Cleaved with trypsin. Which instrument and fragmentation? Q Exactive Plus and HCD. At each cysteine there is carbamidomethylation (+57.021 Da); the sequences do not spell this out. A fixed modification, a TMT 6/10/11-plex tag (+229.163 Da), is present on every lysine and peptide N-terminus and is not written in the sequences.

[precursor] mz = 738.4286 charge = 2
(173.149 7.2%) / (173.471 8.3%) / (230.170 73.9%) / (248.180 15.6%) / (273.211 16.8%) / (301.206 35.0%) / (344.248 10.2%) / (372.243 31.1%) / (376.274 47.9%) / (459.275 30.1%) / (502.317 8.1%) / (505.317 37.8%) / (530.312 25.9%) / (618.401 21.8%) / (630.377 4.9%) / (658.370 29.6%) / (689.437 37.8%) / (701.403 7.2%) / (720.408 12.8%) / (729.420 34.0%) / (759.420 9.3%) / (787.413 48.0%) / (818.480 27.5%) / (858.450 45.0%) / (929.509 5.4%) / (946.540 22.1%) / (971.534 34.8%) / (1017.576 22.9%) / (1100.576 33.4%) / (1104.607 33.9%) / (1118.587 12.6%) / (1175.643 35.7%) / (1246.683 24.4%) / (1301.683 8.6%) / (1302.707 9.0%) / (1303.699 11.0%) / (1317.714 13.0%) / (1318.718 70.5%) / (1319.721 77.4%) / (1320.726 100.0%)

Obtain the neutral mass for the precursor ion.
1474.843 Da; that is (m/z − 1.00728) times 2.

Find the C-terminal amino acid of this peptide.
K, that is, lysine.

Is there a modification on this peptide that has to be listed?
No, nothing to report.

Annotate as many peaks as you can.
y1 +K at 376.274, y2 +E at 505.317, y3 +I at 618.401, y4 +A at 689.437, y5 +E at 818.480, y6 +Q at 946.540, y7 +A at 1017.576, y8 +S at 1104.607, y9 +A at 1175.643, b1 +A at 301.206, b2 +A at 372.243, b3 +S at 459.275, b4 +A at 530.312, b5 +Q at 658.370, b6 +E at 787.413, b7 +A at 858.450, b8 +I at 971.534, b9 +E at 1100.576, y6-NH3 at 929.509, a1 at 273.211, a2 at 344.248, a4 at 502.317, a5 at 630.377, a6 at 759.420, p-H2O++ at 729.420, intact tag at 230.170

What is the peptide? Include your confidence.
AASAQEAIEK 99%

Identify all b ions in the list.
b1, b2, b3, b4, b5, b6, b7, b8 and b9.